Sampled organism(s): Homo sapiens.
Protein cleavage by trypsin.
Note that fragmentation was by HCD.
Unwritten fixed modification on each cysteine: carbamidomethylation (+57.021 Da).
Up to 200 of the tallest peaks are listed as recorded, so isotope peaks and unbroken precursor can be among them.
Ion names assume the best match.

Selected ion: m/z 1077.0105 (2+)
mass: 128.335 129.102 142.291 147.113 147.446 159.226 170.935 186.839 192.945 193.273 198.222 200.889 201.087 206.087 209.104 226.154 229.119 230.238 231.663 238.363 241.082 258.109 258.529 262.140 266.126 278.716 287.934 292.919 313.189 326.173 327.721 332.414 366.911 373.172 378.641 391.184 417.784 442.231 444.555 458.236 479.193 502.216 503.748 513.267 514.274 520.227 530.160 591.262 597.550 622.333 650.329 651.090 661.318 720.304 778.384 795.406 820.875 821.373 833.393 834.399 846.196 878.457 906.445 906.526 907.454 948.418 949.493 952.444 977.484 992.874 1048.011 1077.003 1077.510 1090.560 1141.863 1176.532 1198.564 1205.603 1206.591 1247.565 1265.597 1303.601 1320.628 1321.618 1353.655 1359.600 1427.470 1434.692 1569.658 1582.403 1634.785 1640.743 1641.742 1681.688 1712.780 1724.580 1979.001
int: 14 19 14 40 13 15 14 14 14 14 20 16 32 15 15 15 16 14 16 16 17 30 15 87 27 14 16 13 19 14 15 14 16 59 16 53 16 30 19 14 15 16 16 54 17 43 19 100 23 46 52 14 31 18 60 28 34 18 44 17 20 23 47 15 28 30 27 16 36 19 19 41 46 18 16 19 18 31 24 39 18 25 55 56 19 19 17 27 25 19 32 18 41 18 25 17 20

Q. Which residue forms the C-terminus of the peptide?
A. That is lysine (K).

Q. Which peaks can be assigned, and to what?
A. 147.113 y1 +K, 262.140 y2 +D, 391.184 y3 +E, 520.227 y4 +E, 591.262 y5 +A, 720.304 y6 +Q(deam), 833.393 y7 +L, 948.418 y8 +D, 1176.532 y10 +LD, 1247.565 y11 +A, 1640.743 y14 +HQQ, 820.875 y14(2+), 313.189 b3 +ALQ, 442.231 b4 +E, 513.267 b5 +A, 650.329 b6 +H, 778.384 b7 +Q, 906.445 b8 +Q, 977.484 b9 +A, 1090.560 b10 +L, 1205.603 b11 +D, 1320.628 b12 +D, 129.102 y1-H2O, 373.172 y3-H2O, 502.216 y4-H2O, 1303.601 b12-NH3, 622.333 a6, 949.493 a9, 1077.003 parent(2+), 201.087 int EA, 209.104 int AH, 229.119 int LD, 258.109 int QE, 266.126 int HQ, 514.274 b5 iso1, 821.373 y14(2+) iso1, 834.399 y7 iso1, 907.454 b8 iso1, 1077.510 parent(2+) iso1

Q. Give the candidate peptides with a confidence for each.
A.
- ALQEAHQQALDDLQ(deam)AEEDK (prob. 99%)

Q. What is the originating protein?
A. Myosin-3 (MYH3, P11055), residues 999 to 1017 (not unique: other genes encoding it, 1).

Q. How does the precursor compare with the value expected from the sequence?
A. The expected m/z is 1077.0033, making the error +6.7 ppm.

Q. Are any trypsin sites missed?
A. The peptide contains none.

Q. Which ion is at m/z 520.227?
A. m/z 520.227, ion y4, the last 4 residues (EEDK), charge 1+.